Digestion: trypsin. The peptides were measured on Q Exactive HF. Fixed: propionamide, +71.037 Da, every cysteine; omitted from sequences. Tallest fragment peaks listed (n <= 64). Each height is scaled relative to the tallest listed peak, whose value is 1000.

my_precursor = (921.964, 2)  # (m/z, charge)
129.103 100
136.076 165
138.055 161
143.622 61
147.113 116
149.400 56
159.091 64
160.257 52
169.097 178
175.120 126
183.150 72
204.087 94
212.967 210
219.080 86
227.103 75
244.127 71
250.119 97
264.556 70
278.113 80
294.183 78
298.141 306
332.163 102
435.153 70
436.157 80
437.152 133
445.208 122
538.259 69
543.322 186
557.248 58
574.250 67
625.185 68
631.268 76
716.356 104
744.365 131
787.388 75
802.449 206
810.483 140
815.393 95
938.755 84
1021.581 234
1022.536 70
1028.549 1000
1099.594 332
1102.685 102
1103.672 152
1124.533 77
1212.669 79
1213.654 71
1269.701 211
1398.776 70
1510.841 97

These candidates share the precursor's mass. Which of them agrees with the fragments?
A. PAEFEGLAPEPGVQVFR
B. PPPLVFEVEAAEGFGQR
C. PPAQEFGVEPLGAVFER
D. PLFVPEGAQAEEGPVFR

Choice A (PAEFEGLAPEPGVQVFR).

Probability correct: 90%
Peak labels: y1 at 175.12 | y7 at 802.45 | y9 at 1028.55 | y10 at 1099.59 | y11 at 1212.67 | y12 at 1269.70 | b2 at 169.10 | b3 at 298.14 | b4 at 445.21 | b5 at 574.25 | b6 at 631.27 | b7 at 744.37 | b8 at 815.39 | internal-PE at 227.10